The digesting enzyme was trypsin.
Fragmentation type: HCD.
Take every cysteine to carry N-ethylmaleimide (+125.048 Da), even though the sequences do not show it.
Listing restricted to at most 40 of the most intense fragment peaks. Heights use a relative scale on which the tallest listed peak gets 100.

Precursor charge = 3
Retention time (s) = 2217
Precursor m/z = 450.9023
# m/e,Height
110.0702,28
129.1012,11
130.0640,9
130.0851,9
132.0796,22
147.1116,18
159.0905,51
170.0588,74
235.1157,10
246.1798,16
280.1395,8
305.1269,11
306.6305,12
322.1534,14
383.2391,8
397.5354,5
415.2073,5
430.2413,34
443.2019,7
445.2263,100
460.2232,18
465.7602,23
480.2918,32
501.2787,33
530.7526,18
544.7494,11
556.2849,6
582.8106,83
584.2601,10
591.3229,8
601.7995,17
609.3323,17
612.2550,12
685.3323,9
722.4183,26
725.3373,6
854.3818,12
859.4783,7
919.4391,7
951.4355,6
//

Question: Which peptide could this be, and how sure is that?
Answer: WYAAHIEPHVK 0.99

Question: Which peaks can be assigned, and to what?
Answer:
* 110.07 = Imm-H
* 129.10 = y1-H2O+
* 130.09 = y1-NH3+
* 147.11 = y1+
* 159.09 = Imm-W
* 246.18 = y2+
* 280.14 = AAH internal
* 322.15 = a2+
* 383.24 = y3+
* 430.24 = y7++
* 443.20 = YAAH internal
* 445.23 = precursor-NH3+++
* 465.76 = y8++
* 480.29 = y4+
* 501.28 = y9++
* 582.81 = y10++
* 591.32 = y5-H2O+
* 609.33 = y5+
* 722.42 = y6+
* 859.48 = y7+

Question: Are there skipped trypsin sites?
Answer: None.

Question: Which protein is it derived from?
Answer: Transcription factor hoxa13 (AAT19DRAFT_8668, A0A2T0AHZ7, Rhodotorula toruloides), residues 250 to 260; the same sequence is also encoded elsewhere (other genes: 1).

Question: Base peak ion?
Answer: Ion precursor-NH3+++ is the peak at m/z 445.2263: the whole peptide after loss of ammonia.